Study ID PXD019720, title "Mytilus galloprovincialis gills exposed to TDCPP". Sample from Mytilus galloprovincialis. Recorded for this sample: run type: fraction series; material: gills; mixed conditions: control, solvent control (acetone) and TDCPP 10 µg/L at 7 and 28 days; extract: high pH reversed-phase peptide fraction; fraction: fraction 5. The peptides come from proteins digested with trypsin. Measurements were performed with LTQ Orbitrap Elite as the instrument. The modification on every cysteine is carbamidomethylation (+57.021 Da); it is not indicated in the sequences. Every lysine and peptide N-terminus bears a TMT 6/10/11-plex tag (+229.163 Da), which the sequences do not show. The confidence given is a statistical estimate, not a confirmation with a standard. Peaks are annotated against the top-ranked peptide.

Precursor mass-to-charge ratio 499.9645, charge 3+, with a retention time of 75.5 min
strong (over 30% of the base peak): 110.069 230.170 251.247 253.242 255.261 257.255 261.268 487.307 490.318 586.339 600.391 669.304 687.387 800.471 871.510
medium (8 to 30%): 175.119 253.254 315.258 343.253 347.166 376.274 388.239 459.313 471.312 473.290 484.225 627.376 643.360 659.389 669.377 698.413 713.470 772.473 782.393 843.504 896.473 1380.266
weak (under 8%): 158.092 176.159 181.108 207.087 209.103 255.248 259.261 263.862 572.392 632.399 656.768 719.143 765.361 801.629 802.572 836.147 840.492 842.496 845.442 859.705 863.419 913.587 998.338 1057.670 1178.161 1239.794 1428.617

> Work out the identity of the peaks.
- 376.27: y1+
- 490.32: y2+
- 627.38: y3+
- 698.41: y4+
- 343.25: b1+
- 471.31: b2+
- 586.34: b3+
- 687.39: b4+
- 800.47: b5+
- 871.51: b6+
- 473.29: y2-NH3+
- 669.38: b4-H2O+
- 315.26: a1+
- 659.39: a4+
- 772.47: a5+
- 110.07: immonium H
- 230.17: tag ion

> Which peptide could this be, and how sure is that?
1. LQDTLAHNK - secure, 99%
Probably co-isolated: GTVIIIANHGDR [z=3] - y1+ 175.12, y3+ 347.17, b2+ 388.24, y4+ 484.23, b3+ 487.31, b4+ 600.39, y6+ 669.30, b5+ 713.47, y7+ 782.39